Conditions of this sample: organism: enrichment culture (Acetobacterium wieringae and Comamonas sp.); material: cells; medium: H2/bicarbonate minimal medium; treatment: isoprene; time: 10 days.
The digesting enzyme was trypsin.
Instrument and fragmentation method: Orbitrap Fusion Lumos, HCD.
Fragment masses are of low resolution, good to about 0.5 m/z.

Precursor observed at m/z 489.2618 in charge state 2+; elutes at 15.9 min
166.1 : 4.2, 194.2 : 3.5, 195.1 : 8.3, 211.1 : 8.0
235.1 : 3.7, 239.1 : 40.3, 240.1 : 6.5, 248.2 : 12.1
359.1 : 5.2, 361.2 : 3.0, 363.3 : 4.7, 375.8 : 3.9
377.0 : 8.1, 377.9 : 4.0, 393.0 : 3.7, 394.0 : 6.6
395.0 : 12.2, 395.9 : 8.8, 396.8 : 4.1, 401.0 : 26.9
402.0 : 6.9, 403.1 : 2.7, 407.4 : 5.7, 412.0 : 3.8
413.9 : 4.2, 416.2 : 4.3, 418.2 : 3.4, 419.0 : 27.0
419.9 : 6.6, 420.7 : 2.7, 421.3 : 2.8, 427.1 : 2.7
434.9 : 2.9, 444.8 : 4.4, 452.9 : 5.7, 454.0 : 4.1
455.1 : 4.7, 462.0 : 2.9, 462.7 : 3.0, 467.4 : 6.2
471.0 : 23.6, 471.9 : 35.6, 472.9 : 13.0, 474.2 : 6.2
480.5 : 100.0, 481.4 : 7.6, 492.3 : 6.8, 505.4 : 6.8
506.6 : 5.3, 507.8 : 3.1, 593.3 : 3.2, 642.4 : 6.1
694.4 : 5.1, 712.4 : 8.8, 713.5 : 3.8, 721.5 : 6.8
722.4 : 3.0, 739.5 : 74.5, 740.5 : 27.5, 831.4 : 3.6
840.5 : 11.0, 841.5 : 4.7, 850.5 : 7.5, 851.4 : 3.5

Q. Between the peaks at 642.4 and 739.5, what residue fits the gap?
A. The observed gap, 97.1, agrees with the residue mass of proline (P), 97.1.

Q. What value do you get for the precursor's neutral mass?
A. 976.509 Da, from (m/z − 1.00728) × 2.

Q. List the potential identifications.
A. HTPHKETK, near certain, 99%

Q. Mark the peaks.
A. precursor-H2O++ at 480.5; y6 at 739.5; b2 at 239.1; y6 M+1 at 740.5; y2 at 248.2; y7 at 840.5; b6-H2O at 712.4; y3 at 377.0; a2 at 211.1; y4 at 505.4; y6-H2O at 721.5; y5 at 642.4; y7 M+1 at 841.5; b6-H2O M+1 at 713.5; b7 at 831.4

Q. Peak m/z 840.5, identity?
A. m/z 840.5 is y7: the last 7 residues (TPHKETK), charge 1+.